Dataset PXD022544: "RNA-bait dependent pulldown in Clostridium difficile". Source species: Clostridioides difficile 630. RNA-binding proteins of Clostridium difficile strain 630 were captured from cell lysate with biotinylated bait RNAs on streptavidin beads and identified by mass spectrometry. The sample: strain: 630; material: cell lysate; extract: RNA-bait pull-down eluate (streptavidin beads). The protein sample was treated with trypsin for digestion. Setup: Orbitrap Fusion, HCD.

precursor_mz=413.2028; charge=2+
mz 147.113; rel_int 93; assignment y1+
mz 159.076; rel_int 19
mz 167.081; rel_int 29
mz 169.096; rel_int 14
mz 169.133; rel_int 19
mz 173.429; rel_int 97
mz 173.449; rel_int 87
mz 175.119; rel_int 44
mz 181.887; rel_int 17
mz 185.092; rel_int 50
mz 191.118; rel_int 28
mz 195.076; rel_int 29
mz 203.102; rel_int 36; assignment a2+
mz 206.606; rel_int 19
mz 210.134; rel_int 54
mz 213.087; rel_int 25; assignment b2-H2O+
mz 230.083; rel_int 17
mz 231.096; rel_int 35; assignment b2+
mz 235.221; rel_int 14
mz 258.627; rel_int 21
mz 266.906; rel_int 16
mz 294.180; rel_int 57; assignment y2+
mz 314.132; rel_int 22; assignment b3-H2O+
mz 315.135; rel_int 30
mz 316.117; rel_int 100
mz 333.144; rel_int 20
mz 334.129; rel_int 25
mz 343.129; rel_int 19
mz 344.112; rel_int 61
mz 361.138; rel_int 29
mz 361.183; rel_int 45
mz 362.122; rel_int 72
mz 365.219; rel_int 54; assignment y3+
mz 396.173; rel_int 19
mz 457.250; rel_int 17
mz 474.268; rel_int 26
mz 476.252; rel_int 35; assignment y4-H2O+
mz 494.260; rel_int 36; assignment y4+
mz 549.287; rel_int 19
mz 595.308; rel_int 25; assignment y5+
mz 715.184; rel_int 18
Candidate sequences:
* ETTEAFK, 0.98
Modifications: none
Bond coverage: 5 of 6
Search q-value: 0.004